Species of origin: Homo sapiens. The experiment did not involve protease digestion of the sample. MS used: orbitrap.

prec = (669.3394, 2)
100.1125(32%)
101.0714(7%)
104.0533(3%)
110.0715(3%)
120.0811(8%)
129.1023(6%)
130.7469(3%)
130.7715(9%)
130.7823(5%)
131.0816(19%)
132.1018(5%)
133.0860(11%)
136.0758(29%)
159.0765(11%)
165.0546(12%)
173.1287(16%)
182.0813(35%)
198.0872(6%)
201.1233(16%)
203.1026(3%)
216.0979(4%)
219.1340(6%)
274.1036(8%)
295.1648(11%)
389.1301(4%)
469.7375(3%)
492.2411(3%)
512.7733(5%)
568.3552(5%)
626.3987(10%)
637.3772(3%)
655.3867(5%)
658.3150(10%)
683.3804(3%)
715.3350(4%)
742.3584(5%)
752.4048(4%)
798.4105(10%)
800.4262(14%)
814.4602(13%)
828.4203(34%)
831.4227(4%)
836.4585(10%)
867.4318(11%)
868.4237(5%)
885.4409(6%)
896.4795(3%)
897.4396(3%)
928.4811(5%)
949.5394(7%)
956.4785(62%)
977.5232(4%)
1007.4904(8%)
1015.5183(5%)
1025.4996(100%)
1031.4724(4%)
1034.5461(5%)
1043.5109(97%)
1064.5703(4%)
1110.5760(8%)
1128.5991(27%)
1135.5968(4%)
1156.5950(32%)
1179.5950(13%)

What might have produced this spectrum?
SADDIRGIQSLY
Confidence in the match: almost certain, 99%

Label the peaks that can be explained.
101.0714: Q immonium, 131.0816: a2, 136.0758: Y immonium, 159.0765: b2, 173.1287: int(SL-CO), 182.0813: y1, 198.0872: int(QS-H2O), 201.1233: int(SL), 216.0979: int(QS), 274.1036: b3, 295.1648: y2, 389.1301: b4, 469.7375: b9-H2O++, 492.2411: y4-H2O, 658.3150: b6, 715.3350: b7, 800.4262: a8, 828.4203: b8, 836.4585: y7, 928.4811: a9, 949.5394: y8, 956.4785: b9, 1015.5183: a10, 1025.4996: b10-H2O, 1043.5109: b10, 1064.5703: y9, 1128.5991: a11, 1156.5950: b11, 1179.5950: y10

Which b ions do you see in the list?
b2, b3, b4, b6, b7, b8, b9, b10 and b11.

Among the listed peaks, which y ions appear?
y1, y2, y7, y8, y9 and y10.